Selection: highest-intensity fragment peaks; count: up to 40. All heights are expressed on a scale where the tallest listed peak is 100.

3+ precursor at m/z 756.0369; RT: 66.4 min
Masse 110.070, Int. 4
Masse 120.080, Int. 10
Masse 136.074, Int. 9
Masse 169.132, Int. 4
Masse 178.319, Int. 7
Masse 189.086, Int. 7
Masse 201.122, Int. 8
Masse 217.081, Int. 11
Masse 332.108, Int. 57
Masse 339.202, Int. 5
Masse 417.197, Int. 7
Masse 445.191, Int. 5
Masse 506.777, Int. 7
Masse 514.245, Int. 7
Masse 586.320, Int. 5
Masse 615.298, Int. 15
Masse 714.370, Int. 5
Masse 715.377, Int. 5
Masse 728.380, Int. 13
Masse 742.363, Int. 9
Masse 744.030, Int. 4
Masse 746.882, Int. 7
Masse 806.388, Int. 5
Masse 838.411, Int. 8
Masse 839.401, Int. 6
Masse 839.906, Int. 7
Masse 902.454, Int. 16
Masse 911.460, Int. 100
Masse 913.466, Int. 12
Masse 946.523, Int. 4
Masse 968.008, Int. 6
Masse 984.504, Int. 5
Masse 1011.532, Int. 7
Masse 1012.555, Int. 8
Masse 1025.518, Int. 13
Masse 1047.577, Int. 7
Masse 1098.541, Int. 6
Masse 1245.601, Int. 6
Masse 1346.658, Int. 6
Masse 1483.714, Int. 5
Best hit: SEDIPLQHTFNSGQITWHR
ID confidence: firm
PTMs: none
Elemental formula: C100H148N30O31
Monoisotopic mass: 2265.0927 Da
Mass error: -1.7 ppm
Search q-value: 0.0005
Protein: Aconitate hydratase, mitochondrial (Rt10032_c02g1077, A0A511K9M7)
Position in protein: 752-770
Neutral mass: 2265.089 Da
Ion assignments:
984.504 → y8+
1098.541 → y9+
1245.601 → y10+
1346.658 → y11+
1483.714 → y12+
742.363 → y12++
806.388 → y13++
911.460 → y15++
968.008 → y16++
1025.518 → y17++
217.081 → b2+
332.108 → b3+
445.191 → b4+
189.086 → a2+
417.197 → a4+
339.202 → int. PLQ
110.070 → Imm-H
120.080 → Imm-F

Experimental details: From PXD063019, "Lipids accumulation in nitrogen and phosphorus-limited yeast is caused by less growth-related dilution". The study covers Yarrowia lipolytica and Rhodotorula toruloides. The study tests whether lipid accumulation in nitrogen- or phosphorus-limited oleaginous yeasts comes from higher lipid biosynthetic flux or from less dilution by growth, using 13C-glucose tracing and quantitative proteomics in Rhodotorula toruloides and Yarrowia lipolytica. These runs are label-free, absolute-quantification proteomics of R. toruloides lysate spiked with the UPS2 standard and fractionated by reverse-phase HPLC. The sample: strain: IFO0880; material: cells; method: label-free data-dependent acquisition, Orbitrap Fusion Lumos. Proteolysis: trypsin. The data were collected using HCD fragmentation.